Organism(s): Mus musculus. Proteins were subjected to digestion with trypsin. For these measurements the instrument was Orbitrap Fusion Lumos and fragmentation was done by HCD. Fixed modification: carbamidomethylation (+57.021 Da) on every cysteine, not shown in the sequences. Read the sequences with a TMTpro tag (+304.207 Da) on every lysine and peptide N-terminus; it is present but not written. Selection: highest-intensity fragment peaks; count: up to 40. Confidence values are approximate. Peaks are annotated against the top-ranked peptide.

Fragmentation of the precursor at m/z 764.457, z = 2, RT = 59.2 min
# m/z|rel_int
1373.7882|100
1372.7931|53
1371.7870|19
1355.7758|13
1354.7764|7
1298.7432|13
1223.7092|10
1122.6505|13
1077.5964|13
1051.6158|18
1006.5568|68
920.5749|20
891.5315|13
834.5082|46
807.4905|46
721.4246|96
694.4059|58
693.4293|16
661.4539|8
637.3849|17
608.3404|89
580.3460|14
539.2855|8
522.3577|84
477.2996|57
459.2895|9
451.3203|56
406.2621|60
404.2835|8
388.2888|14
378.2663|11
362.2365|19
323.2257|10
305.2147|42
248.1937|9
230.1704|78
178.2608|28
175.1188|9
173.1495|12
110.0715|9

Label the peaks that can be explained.
451.32 y1 +K; 522.36 y2 +A; 637.38 y3 +D; 694.41 y4 +G; 807.49 y5 +L; 920.57 y6 +L; 1051.62 y7 +M; 1122.65 y8 +A; 406.26 b1 +T; 477.30 b2 +A; 608.34 b3 +M; 721.42 b4 +L; 834.51 b5 +L; 891.53 b6 +G; 1006.56 b7 +D; 1077.60 b8 +A; 459.29 b2-H2O; 378.27 a1; 580.35 a3; 693.43 a4; 305.21 cleaved tag

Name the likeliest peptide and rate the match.
1) TAMLLGDAK, probability 99%